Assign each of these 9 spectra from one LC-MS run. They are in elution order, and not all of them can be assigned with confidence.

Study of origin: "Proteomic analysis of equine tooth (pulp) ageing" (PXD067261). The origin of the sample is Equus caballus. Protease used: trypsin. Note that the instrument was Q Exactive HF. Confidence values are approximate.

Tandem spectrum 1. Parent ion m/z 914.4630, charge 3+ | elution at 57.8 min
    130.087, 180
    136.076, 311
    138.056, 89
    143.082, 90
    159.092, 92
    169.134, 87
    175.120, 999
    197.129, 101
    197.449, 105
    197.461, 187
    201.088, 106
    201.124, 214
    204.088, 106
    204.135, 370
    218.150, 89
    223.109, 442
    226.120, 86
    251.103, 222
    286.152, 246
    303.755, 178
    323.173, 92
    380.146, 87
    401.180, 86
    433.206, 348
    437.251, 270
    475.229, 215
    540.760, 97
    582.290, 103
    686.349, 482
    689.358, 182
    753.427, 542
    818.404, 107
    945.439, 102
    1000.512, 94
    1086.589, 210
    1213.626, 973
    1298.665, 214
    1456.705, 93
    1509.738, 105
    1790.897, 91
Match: SGGPTSLFAVTVAPPGARQ[Deamidated]GQQQAGGDGK via the M+1 peak (0.40)
Peak assignments: 204.135 -> y2 | 433.206 -> y5 | 945.439 -> y10 | 1298.665 -> y27^2 | 818.404 -> b9 | 130.087 -> y1-NH3 | 582.290 -> b7-H2O | 1000.512 -> b11-H2O

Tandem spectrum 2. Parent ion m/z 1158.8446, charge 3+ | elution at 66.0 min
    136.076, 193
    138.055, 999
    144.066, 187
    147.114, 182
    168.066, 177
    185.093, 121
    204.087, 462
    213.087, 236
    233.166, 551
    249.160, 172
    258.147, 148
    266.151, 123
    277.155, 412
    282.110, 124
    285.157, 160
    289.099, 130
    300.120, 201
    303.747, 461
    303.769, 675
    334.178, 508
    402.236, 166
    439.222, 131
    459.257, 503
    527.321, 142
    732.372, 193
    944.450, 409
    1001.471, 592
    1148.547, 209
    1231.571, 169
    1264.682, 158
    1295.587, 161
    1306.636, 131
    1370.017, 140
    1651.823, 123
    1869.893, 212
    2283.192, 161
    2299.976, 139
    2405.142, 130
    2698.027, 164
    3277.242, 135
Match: LFPDSLDQTDMHGDSEYNIM[Oxidation]FGPDIC[Carbamidomethyl]GPGTK via the M+1 peak (0.85)
Bond coverage: 8 of 30
Residues whose order the peaks leave open: L1-I19, P23-D24, I25-C26, P28-T30
Peak assignments: 147.114 -> y1 | 402.236 -> y4 | 459.257 -> y5 | 732.372 -> y7 | 944.450 -> y9 | 1001.471 -> y10 | 1148.547 -> y11 | 1295.587 -> y12 | 233.166 -> a2 | 282.110 -> int(PDS-H2O) | 300.120 -> int(PDS) | 136.076 -> imm. Y

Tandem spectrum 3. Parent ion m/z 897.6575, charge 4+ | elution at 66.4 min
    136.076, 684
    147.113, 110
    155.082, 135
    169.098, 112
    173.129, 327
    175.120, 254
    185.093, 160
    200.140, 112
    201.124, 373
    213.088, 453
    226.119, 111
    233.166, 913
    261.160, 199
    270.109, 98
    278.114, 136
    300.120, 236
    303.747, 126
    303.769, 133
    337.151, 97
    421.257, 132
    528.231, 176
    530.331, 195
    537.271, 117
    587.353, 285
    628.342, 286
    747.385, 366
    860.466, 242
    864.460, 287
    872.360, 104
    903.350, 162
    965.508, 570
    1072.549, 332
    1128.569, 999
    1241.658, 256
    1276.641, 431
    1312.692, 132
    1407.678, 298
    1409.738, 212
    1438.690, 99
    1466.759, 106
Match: LFPDSLDQTDMHGDSEYNIMFGPDIC[Carbamidomethyl]GPGTKK via the M+2 peak (0.65); or LFPDSLDQTDMHGDSEYN[Deamidated]IMFGPDIC[Carbamidomethyl]GPGTKK via the M+1 peak (0.20); or LFPDSLDQ[Deamidated]TDMHGDSEYNIMFGPDIC[Carbamidomethyl]GPGTKK via the M+1 peak (0.05)
Peak assignments, taking the likeliest candidate: 147.113 -> y1 | 530.331 -> y5 | 587.353 -> y6 | 747.385 -> y7 | 860.466 -> y8 | 1072.549 -> y10 | 1276.641 -> y12 | 1407.678 -> y13 | 261.160 -> b2 | 233.166 -> a2 | 270.109 -> int(GPD) | 300.120 -> int(PDS) | 528.231 -> int(PDSLD) | 136.076 -> imm. Y

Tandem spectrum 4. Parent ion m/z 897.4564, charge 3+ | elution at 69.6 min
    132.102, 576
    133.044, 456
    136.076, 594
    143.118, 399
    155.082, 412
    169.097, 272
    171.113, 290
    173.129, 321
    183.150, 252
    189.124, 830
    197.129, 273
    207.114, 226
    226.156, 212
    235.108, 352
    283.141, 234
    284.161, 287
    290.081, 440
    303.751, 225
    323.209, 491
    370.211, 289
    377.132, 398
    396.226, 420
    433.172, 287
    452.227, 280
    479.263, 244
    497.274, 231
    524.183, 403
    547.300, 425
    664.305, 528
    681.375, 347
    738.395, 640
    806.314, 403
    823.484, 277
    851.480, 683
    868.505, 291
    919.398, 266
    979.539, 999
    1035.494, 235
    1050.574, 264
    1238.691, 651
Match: FSC[Carbamidomethyl]EPAGGLTSLTEPPKGPGFGLQAGL via the M+2 peak (0.90)
Bond coverage: 7 of 26
Residues whose order the peaks leave open: F1-S2, C3-E4, P5-G8, T10-E14, P15-A25
Peak assignments: 132.102 -> y1 | 189.124 -> y2 | 1238.691 -> y13 | 235.108 -> b2 | 524.183 -> b4 | 806.314 -> b8 | 919.398 -> b9 | 171.113 -> y2-H2O | 370.211 -> y4-H2O | 377.132 -> b3-H2O | 207.114 -> a2 | 283.141 -> int(PAGG) | 323.209 -> int(PPK) | 396.226 -> int(PAGGL) | 497.274 -> int(PAGGLT) | 133.044 -> imm. C(cam)

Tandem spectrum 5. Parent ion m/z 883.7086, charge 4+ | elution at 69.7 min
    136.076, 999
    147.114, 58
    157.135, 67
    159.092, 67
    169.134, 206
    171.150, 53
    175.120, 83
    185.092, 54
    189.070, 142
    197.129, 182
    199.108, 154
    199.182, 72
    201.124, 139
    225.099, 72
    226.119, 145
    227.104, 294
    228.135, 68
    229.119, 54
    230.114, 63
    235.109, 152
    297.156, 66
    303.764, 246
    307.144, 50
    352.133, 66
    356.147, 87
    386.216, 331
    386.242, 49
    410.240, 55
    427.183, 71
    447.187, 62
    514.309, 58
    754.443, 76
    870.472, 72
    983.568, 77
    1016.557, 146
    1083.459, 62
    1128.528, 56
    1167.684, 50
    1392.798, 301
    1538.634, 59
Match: MGYPEEAPYDAIHVGAAAPVVPQALLDQLKPGGR via the M+1 peak (0.90)
Bond coverage: 9 of 33
Residues whose order the peaks leave open: M1-G2, P4-V21, P22-Q23, A24-L25, D27-L29, P31-G33
Peak assignments: 175.120 -> y1 | 386.216 -> y4 | 514.309 -> y5 | 870.472 -> y8 | 983.568 -> y9 | 1167.684 -> y11 | 1392.798 -> y13 | 189.070 -> b2 | 352.133 -> b3 | 169.134 -> int(PV-CO) | 197.129 -> int(PV) | 199.108 -> int(PE-CO) | 201.124 -> int(LD-CO) | 226.119 -> int(PQ) | 227.104 -> int(PE) | 228.135 -> int(VGA) | 229.119 -> int(LD) | 297.156 -> int(PQA) | 356.147 -> int(PEE) | 410.240 -> int(PQAL) | 427.183 -> int(PEEA) | 447.187 -> int(GYPE) | 136.076 -> imm. Y

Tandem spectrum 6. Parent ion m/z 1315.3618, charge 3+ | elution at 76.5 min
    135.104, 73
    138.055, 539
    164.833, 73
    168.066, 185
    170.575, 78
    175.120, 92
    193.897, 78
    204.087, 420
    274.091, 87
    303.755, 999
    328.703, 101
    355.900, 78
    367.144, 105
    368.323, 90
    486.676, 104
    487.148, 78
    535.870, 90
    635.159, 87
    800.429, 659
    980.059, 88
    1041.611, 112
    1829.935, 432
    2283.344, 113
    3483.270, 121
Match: AAVAASGLNTLLEGDGQFTLLAPTNEAFEKIPAETLNR via the M+1 peak (0.55)
Peak assignments: 175.120 -> y1 | 800.429 -> y7 | 1041.611 -> y9 | 1829.935 -> y16

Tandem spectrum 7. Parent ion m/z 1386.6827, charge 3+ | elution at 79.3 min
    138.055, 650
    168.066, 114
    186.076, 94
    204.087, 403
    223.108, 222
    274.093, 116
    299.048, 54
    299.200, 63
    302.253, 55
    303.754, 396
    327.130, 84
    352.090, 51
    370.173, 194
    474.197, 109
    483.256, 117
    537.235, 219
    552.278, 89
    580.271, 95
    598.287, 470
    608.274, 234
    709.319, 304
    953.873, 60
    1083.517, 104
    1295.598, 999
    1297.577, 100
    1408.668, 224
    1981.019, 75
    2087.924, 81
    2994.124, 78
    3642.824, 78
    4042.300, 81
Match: SYPGSQLDILIDQGKEDQFLSDGQLLPDNFITAC[Carbamidomethyl]TEK via the M+2 peak (0.55)
Peak assignments: 537.235 -> y4 | 608.274 -> y5 | 709.319 -> y6 | 1083.517 -> y9 | 1295.598 -> y11 | 1408.668 -> y12 | 474.197 -> b5-H2O | 223.108 -> a2 | 327.130 -> int(PDN) | 370.173 -> int(PGSQ) | 483.256 -> int(PGSQL) | 598.287 -> int(PGSQLD)

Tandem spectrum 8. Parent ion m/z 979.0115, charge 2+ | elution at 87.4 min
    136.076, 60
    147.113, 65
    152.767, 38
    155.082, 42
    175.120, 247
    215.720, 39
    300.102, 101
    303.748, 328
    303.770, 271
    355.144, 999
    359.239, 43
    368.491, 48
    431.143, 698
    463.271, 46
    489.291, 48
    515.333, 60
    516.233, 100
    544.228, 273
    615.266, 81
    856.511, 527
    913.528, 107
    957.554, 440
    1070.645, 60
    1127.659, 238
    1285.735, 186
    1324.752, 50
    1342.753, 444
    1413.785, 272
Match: C[Pyro-carbamidomethyl]VGMIAGGTGITPMLQVIR (0.70)
Peak assignments: 175.120 -> y1 | 515.333 -> y4 | 856.511 -> y7 | 957.554 -> y8 | 1070.645 -> y9 | 1127.659 -> y10 | 1285.735 -> y12 | 1342.753 -> y13 | 1413.785 -> y14 | 300.102 -> b3 | 431.143 -> b4 | 544.228 -> b5 | 615.266 -> b6 | 1324.752 -> y13-H2O | 516.233 -> a5

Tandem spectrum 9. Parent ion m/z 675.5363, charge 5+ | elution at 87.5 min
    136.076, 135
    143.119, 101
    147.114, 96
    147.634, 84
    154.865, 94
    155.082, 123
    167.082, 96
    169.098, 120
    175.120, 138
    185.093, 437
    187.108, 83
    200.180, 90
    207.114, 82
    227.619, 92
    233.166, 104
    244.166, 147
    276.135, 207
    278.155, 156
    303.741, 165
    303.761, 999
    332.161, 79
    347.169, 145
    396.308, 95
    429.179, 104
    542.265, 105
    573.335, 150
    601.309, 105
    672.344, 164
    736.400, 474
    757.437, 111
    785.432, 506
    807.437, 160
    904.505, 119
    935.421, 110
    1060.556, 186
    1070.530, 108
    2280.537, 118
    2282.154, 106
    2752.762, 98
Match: FRAPEALFQPSFLGMESSGIHETTFNSIMK via the M+1 peak (0.55)
Peak assignments: 147.114 -> y1 | 278.155 -> y2 | 1070.530 -> y9 | 601.309 -> b5 | 672.344 -> b6 | 785.432 -> b7 | 1060.556 -> b9 | 757.437 -> a7 | 332.161 -> int(PSF)